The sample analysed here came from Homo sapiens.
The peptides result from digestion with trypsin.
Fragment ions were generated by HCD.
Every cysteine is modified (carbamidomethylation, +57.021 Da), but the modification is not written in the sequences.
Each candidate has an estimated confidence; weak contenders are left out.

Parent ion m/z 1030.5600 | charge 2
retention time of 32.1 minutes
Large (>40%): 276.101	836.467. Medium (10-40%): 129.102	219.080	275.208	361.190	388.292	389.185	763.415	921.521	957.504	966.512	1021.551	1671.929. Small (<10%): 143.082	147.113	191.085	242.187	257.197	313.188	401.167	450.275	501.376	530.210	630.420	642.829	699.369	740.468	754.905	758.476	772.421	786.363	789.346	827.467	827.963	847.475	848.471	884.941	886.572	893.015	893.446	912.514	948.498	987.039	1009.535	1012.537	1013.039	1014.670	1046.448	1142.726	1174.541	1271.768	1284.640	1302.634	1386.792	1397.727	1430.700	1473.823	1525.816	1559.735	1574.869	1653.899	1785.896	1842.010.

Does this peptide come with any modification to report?
The answer is no.

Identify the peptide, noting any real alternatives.
SMGLPTSDEQKKQEILKK
Match confidence: 0.99

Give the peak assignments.
147.113 y1; 275.208 y2; 388.292 y3; 501.376 y4; 630.420 y5; 758.476 y6; 886.572 y7; 1014.670 y8; 1142.726 y9; 1271.768 y10; 1386.792 y11; 1473.823 y12; 1574.869 y13; 1671.929 y14; 836.467 y14 2+; 893.015 y15 2+; 921.521 y16 2+; 987.039 y17 2+; 219.080 b2; 276.101 b3; 389.185 b4; 789.346 b8; 1046.448 b10; 1174.541 b11; 1302.634 b12; 1430.700 b13; 1559.735 b14; 1785.896 b16; 957.504 b17 2+; 129.102 y1-H2O; 257.197 y2-H2O; 740.468 y6-H2O; 827.467 y14-H2O 2+; 827.963 y14-NH3 2+; 912.514 y16-H2O 2+; 884.941 b16-NH3 2+; 948.498 b17-H2O 2+; 191.085 a2; 361.190 a4; 1021.551 parent-H2O 2+; 242.187 int. LK; 401.167 int. PTSD; 530.210 int. PTSDE

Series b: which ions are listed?
b2, b3, b4, b8, b10, b11, b12, b13, b14, b16 and b17.